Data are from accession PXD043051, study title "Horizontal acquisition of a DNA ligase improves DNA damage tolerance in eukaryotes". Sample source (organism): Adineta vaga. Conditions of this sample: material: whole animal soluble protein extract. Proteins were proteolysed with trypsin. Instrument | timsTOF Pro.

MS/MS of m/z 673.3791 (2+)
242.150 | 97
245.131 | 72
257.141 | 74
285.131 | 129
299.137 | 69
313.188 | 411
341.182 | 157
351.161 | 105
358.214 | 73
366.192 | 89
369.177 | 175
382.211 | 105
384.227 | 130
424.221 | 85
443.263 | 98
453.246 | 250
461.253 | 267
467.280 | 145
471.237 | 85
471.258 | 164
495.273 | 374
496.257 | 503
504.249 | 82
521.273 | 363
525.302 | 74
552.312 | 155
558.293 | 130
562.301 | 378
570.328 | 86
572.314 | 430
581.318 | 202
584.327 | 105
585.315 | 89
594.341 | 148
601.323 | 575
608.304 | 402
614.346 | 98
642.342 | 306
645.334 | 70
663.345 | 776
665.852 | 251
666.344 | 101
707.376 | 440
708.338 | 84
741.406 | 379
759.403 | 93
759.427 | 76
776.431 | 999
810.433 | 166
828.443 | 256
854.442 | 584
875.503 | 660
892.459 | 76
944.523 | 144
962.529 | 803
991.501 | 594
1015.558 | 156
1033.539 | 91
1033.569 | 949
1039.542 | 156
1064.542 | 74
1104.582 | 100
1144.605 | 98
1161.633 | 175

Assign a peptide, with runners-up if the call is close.
ALQASVLTTWAGK
How sure: very high, 99%

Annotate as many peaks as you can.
{"776.43": "y7", "1033.57": "y10", "962.53": "y9", "663.35": "y6", "875.50": "y8", "572.31": "y11-H2O++", "313.19": "b3", "562.30": "y5", "461.25": "y4", "453.25": "b5-H2O", "581.32": "y11++", "1161.63": "y11", "471.26": "b5", "1015.56": "y10-H2O", "552.31": "b6-H2O", "944.52": "y9-H2O", "384.23": "b4", "443.26": "a5", "1144.61": "y11-NH3", "242.15": "int. LQ", "759.40": "y7-NH3", "570.33": "b6", "645.33": "y6-H2O"}

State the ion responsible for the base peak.
Identity of m/z 776.431: y7 - the last 7 residues (LTTWAGK), charge 1+.

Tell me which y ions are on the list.
y4, y5, y6, y7, y8, y9, y10 and y11.

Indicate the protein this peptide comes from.
Fructose-bisphosphate aldolase (EDS130_LOCUS27075, A0A814YPG0, Adineta ricciae), residues 352 to 364; the same sequence is also encoded elsewhere (other genes: 2).

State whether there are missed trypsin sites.
It has none.